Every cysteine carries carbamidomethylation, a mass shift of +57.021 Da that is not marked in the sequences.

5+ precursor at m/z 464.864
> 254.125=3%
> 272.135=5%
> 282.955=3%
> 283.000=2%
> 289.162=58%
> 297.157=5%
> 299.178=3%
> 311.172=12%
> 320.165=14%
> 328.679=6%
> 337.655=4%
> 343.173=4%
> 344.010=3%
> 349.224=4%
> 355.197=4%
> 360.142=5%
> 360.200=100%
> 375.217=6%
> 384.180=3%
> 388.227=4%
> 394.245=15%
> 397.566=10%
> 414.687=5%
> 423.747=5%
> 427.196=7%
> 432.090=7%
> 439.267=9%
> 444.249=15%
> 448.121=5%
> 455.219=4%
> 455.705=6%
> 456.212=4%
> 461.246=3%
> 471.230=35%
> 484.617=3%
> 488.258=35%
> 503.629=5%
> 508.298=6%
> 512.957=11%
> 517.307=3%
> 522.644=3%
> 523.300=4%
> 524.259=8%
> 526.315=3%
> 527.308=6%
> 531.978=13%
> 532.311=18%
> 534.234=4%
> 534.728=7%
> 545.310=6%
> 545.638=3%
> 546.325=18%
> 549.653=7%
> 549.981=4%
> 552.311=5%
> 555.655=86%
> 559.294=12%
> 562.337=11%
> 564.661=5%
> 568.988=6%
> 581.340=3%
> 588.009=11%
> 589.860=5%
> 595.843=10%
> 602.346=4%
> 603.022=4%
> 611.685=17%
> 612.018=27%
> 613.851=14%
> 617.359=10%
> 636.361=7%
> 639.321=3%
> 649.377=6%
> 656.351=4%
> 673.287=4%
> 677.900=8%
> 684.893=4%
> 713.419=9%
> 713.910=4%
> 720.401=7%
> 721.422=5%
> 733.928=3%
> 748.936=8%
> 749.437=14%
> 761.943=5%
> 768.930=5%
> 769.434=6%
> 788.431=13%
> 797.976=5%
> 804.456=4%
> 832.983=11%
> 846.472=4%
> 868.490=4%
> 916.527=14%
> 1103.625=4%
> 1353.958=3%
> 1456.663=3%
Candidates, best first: {"KPPAPAPEKPAAAKPAAAPAQAGGR": "99%"}
Matched intensity: 62% | Protein: Acetyltransferase component of pyruvate dehydrogenase complex (pdhC, Q1D8Y6) | Species: Myxococcus xanthus | Measured neutral mass: 2319.284 Da | Order not fixed by the main ion series: K1-A4, P5-A6, P7-E8, P10-A13, G23-R25
Annotation:
- 272.135: y3-NH3
- 289.162: y3
- 297.157: int(PAQ)
- 311.172: int(PAAA)
- 320.165: y7-NH3²⁺
- 328.679: y7²⁺
- 343.173: y4-NH3
- 355.197: int(PEK)
- 360.200: y4
- 394.245: b4
- 439.267: int(PAAAK)
- 471.230: y5-NH3
- 484.617: b15³⁺
- 488.258: y5
- 508.298: b16³⁺
- 531.978: b17³⁺
- 532.311: b17³⁺ 13C
- 545.310: b6-NH3
- 555.655: b18³⁺
- 559.294: y6
- 562.337: b6
- 588.009: b19³⁺
- 611.685: b20³⁺
- 612.018: b20³⁺ 13C
- 613.851: b13²⁺
- 639.321: y7-NH3
- 656.351: y7
- 677.900: b14²⁺
- 761.943: b16²⁺
- 788.431: b8
- 832.983: b18²⁺
- 916.527: b9

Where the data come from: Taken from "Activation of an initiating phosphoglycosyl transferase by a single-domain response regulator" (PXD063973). Source organism: Myxococcus xanthus DK 1622. Sample conditions: strain: DK1622 background; material: cells. The peptides come from proteins digested with trypsin. Fragmentation by HCD; spectra measured on Orbitrap Exploris 480.